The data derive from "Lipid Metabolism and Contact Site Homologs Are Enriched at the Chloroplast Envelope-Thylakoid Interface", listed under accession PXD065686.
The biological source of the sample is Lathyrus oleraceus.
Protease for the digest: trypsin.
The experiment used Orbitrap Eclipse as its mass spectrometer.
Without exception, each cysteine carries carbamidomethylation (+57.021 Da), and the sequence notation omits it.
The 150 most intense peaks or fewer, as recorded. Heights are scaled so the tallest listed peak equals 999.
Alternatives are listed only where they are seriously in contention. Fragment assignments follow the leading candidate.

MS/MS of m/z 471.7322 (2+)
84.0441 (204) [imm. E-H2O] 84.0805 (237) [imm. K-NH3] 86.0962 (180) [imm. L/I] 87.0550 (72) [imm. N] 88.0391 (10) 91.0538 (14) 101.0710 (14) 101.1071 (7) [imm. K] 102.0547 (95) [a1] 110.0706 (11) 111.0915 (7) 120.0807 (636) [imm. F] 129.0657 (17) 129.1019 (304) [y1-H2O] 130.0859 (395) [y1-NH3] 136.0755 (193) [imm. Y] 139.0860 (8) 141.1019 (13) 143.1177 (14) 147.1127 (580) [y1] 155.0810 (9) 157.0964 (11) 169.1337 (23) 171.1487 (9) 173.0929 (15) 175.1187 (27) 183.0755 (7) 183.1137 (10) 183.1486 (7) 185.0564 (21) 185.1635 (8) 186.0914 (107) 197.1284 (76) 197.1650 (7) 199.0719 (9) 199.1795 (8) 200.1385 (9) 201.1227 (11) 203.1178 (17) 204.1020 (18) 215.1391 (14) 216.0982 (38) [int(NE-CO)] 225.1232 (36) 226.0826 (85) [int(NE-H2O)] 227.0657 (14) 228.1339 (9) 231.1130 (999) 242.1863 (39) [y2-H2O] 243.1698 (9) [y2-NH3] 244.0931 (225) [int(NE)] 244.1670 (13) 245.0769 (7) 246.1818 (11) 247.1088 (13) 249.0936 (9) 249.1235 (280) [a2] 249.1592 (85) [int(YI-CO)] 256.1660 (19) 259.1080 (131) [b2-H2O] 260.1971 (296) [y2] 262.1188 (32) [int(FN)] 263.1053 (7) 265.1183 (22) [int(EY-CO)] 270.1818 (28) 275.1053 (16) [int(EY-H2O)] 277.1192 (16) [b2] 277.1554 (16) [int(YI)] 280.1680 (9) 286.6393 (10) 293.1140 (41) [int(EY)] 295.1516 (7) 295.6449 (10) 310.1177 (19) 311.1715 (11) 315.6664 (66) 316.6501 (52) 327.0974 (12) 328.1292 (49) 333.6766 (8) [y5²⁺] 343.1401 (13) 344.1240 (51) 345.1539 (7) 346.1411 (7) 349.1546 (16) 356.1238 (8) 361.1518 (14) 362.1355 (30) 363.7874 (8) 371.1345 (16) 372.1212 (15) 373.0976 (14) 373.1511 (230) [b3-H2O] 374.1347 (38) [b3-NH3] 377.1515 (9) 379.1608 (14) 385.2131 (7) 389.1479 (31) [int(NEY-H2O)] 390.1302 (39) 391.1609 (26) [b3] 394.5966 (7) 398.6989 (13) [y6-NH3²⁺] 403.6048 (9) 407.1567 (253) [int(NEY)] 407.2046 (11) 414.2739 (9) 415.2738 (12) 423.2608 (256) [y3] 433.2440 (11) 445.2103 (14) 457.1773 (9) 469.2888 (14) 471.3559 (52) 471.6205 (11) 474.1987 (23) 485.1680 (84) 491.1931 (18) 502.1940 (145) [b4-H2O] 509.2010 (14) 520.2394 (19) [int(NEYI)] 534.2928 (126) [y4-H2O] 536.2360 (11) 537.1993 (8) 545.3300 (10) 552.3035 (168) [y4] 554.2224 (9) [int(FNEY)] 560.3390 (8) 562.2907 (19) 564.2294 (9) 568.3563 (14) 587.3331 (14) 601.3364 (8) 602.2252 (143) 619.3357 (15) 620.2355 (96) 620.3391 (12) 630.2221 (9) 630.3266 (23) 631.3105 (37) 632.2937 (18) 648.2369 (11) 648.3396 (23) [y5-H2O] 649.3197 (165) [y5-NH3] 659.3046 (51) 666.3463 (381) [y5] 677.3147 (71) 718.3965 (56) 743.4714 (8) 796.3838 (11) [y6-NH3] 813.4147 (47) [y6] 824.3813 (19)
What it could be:
1) EFNEYIK	99%
Modifications: none; Chemical formula: C44H63N9O14; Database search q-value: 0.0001; Protein match: Protein PLASTID TRANSCRIPTIONALLY ACTIVE 10 (KIW84_054056, A0A9D5AHM6); Taxon: Pisum sativum; Observed mass: 941.450 Da